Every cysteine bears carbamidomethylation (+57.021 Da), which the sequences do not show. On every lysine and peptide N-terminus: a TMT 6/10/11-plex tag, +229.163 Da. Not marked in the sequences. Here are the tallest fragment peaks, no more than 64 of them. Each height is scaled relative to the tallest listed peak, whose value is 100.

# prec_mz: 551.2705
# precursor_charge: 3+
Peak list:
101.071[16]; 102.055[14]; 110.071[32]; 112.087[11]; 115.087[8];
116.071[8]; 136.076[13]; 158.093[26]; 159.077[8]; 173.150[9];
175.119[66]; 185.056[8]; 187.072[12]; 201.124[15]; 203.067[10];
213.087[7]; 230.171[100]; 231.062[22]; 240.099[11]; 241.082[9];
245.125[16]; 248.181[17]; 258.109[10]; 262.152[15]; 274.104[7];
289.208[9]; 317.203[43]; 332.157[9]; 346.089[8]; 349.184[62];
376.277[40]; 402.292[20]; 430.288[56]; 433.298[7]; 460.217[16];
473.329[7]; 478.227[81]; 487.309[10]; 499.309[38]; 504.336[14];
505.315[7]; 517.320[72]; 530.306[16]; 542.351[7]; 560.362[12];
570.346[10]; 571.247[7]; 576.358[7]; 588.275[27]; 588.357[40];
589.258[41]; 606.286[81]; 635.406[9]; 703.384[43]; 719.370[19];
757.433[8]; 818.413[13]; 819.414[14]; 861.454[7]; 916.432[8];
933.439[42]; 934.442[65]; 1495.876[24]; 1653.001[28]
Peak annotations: 175.119 is y1; 262.152 is y2; 349.184 is y3; 478.227 is y4; 606.286 is y5; 719.370 is y6; 317.203 is b1; 430.288 is b2; 517.320 is b3; 588.357 is b4; 703.384 is b5; 818.413 is b6; 933.439 is b7; 158.093 is y1-NH3; 245.125 is y2-NH3; 332.157 is y3-NH3; 460.217 is y4-H2O; 588.275 is y5-H2O; 589.258 is y5-NH3; 499.309 is b3-H2O; 570.346 is b4-H2O; 289.208 is a1; 402.292 is a2; 560.362 is a4; 159.077 is internal-SA; 187.072 is internal-AD; 201.124 is internal-IS; 203.067 is internal-DD-CO; 231.062 is internal-DD; 240.099 is internal-QE-H2O; 258.109 is internal-QE; 274.104 is internal-SAD; 346.089 is internal-DDD; 101.071 is Imm-Q; 102.055 is Imm-E; 112.087 is Imm-R-NH3; 230.171 is cleaved tag
Candidate: SISADDDLQESSR (near certain, 99%)
Error: -0.2 ppm
Matched intensity: 73%
Backbone bonds with an ion: 12 of 12
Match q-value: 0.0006
From protein: Negative elongation factor E (NELFE, P18615)
Residues: 113-125
Species: Homo sapiens
Measured neutral mass: 1650.790 Da
Stretches of unproven order: none

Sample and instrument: The sample is from Homo sapiens. The proteins were cleaved with trypsin. What were the spectra measured on? Q Exactive HF-X. Charge deconvolution was applied to those fragments whose charge was readable.